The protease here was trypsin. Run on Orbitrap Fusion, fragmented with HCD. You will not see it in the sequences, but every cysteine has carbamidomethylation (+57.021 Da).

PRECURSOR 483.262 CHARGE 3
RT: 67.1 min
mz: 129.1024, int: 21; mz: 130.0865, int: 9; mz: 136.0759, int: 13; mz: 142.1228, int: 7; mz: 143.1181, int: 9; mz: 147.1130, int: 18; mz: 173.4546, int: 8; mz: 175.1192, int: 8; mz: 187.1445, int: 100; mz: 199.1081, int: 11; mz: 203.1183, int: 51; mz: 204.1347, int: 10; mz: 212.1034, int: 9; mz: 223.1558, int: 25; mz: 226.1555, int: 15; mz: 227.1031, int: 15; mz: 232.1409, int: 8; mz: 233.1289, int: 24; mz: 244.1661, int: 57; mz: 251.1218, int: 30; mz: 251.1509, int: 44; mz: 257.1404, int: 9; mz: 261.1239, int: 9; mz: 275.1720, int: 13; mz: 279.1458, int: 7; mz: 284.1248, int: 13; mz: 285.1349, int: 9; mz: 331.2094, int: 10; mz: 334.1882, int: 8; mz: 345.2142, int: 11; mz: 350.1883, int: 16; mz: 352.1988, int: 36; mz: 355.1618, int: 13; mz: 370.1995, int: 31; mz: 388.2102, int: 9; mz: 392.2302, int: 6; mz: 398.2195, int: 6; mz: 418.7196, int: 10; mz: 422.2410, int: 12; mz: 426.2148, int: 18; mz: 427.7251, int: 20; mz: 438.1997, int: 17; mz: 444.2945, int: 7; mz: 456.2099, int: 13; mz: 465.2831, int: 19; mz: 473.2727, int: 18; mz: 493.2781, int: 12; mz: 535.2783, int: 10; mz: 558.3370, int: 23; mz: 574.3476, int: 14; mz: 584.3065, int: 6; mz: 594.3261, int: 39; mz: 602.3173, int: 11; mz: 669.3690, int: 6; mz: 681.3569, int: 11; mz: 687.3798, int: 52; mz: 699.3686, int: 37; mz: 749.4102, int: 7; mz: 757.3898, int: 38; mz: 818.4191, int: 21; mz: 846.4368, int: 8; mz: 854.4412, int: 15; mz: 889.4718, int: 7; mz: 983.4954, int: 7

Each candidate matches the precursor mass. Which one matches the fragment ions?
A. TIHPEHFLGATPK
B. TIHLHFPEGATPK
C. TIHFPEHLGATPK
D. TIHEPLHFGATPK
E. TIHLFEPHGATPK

Final answer: B, TIHLHFPEGATPK.

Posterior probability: 99%
Assignments: a2 at 187.1445; y2 at 244.1661; y7 at 699.3686; b3 at 352.1988; y1-H2O at 129.1024; b4 at 465.2831; y5 at 473.2727; y1 at 147.1130; y7^2+ at 350.1883; y2-H2O at 226.1555; int PEGAT at 456.2099; int PEGA at 355.1618; int PEG at 284.1248; y6 at 602.3173; y3 at 345.2142; y7-H2O at 681.3569; int HLHF at 535.2783; int HLH at 388.2102; y1-NH3 at 130.0865; b3-H2O at 334.1882; y8 at 846.4368; b6 at 749.4102; y9 at 983.4954; y6-H2O at 584.3065; int LHF at 398.2195